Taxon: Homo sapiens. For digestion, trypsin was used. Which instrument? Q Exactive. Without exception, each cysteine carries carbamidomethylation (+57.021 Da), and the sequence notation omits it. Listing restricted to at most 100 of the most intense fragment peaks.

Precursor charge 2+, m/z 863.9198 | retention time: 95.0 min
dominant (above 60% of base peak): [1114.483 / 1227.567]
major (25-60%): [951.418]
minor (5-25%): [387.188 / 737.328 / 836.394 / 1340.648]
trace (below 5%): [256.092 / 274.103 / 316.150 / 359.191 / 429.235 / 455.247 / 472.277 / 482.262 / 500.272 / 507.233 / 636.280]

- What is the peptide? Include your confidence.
  ASDLLLYDVTENSMR (0.99)

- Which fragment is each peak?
  507.233 = y4+, 636.280 = y5+ +E, 737.328 = y6+ +T, 836.394 = y7+ +V, 951.418 = y8+ +D, 1114.483 = y9+ +Y, 1227.567 = y10+ +L, 1340.648 = y11+ +L, 274.103 = b3+ +ASD, 387.188 = b4+ +L, 500.272 = b5+ +L, 256.092 = b3-H2O+, 482.262 = b5-H2O+, 359.191 = a4+, 472.277 = a5+, 316.150 = internal-SDL, 429.235 = internal-SDLL

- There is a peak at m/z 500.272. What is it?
  The ion observed at m/z 500.272 is b5+. It represents the first 5 residues (ASDLL), charge 1+.

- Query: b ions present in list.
  b3, b4 and b5.

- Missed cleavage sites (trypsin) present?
  No missed sites.